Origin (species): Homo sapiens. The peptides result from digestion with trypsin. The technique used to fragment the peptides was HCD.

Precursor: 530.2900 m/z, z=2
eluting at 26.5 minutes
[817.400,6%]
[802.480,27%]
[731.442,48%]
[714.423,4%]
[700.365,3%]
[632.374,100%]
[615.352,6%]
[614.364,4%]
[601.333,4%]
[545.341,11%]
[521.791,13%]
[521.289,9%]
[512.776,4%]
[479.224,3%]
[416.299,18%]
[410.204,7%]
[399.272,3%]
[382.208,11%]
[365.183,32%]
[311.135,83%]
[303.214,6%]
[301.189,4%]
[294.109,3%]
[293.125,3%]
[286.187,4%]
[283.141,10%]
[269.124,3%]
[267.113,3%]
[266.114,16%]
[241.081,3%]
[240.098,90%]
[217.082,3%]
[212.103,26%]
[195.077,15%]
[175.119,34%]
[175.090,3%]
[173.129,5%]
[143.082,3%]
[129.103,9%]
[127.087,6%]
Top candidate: [Acetyl]-TNAVSEIKR
Estimated probability: 0.90
PTMs: acetylation on the N-terminus
Monoisotopic mass: 1058.5720 Da
Precursor error: -6.2 ppm
Share of listed intensity explained: 71%
Source protein: Drebrin-like protein (DBNL, Q9UJU6)
Position in protein: 165-173
Neutral mass: 1058.565 Da
Residues whose order the peaks leave open: T1-N2
Peaks accounted for: y1 175.119, y2 303.214, y3 416.299, y4 545.341, y5 632.374, y6 731.442, y7 802.480, y2-NH3 286.187, y3-NH3 399.272, y5-H2O 614.364, y5-NH3 615.352, y6-NH3 714.423, b2-H2O 240.098, b2-NH3 241.081, b3-H2O 311.135, b4-H2O 410.204, prec-H2O++ 521.289, internal SE 217.082